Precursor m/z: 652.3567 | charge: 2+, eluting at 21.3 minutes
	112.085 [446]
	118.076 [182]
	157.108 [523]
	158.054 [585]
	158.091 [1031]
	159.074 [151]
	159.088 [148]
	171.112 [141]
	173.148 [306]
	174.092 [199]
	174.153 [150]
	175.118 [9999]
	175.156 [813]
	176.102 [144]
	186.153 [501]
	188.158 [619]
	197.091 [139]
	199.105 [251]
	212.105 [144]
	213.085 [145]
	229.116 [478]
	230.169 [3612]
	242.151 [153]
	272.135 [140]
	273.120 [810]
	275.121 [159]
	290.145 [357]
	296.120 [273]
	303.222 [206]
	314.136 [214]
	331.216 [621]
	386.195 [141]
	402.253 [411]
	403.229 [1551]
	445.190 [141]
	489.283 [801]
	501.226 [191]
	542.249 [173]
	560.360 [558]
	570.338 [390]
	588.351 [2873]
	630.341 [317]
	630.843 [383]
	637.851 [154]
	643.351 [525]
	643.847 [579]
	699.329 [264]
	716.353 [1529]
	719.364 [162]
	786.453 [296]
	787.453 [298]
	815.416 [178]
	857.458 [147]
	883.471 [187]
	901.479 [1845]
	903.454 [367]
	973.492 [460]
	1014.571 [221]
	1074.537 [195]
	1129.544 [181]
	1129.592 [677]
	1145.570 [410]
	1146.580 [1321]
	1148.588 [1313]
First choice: [+229.1629]-TASVPTDIDR (confidence 0.99)
Chemical formula: C52[13C]4H95N14[15N]O20
Calculated mass: 1302.6982 Da
Mass error: +0.5 ppm
Matched intensity: 76%
Bond coverage: 8 of 9
From protein: Methyltransf_25 domain-containing protein (HaLaN_02388, A0A699YN85)
Residues: 47-56
Precursor neutral mass: 1302.699 Da
Termini: one end was not made by the enzyme
Order taken from the database: P5-T6
Ions assigned:
mz,ion
112.085,immonium R-NH3
157.108,y1-H2O
158.091,y1-NH3
171.112,internal-PT-CO
175.118,y1
199.105,internal-PT
229.116,internal-DI
230.169,tag ion
272.135,y2-H2O
273.120,y2-NH3
290.145,y2
303.222,a1
331.216,b1
402.253,b2
403.229,y3
445.190,internal-TDID
489.283,b3
501.226,y4-NH3
560.360,a4
570.338,b4-H2O
588.351,b4
643.351,p-H2O^2+
643.847,p-NH3^2+
699.329,y6-NH3
716.353,y6
786.453,b6
787.453,b6 iso1
815.416,y7
883.471,b7-H2O
901.479,b7
973.492,y9
1014.571,b8
1129.592,b9

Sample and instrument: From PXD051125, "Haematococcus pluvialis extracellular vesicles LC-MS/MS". Sample conditions: organism: Haematococcus pluvialis; material: extracellular vesicles from culture medium; treatment: high light (350 µmol/m2/s) and sodium acetate (45 mM) stress; extract: exosome protein extraction kit, tryptic peptides; method: TMT labelling, HPLC fractionation, LC-MS/MS. Digested with trypsin.